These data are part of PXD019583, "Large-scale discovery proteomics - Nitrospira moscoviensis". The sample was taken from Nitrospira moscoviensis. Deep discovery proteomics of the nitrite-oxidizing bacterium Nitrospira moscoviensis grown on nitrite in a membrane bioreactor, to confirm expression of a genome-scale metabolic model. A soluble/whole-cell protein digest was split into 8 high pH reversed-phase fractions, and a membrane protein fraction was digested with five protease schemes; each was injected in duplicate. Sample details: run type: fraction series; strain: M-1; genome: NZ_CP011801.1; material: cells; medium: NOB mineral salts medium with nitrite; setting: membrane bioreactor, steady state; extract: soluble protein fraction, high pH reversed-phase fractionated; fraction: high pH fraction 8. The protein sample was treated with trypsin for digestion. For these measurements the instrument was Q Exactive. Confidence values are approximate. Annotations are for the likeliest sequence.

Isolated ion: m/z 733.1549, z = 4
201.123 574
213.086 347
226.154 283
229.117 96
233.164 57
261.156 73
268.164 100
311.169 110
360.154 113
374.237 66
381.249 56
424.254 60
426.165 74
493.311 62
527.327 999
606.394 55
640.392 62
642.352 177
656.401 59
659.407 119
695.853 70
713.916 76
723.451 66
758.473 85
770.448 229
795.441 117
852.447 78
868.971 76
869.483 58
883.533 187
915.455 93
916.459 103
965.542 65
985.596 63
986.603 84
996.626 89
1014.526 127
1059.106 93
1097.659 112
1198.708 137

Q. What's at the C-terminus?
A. Arginine, symbol R.

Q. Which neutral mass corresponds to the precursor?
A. Evaluating 4 × (m/z − 1.00728) gives 2928.590 Da.

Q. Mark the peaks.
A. 527.327 y5, 642.352 y6 +D, 770.448 y7 +K, 883.533 y8 +L, 996.626 y9 +L, 1097.659 y10 +T, 1198.708 y11 +T, 656.401 y12^2+ +I, 713.916 y13^2+ +D, 795.441 y14^2+ +Y, 868.971 y15^2+ +F, 1059.106 y19^2+, 229.117 b2 +EV, 201.123 a2, 213.086 PD internal, 226.154 PK internal, 268.164 PGI internal, 360.154 PDF internal, 381.249 PGIL internal, 426.165 FYD internal, 493.311 PKPGI internal, 606.394 PKPGIL internal

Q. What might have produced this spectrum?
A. EVPDFPKPGILFYDITTLLKDPAALR
Confidence: almost certain
Likely co-fragmented peptide: KGLDILC[+57.0215]DVPVNLVTAILGGK [z=3] - 261.156 y3, 374.237 y4, 659.407 y7, 758.473 y8, 915.455 b8, 985.596 y10, 1014.526 b9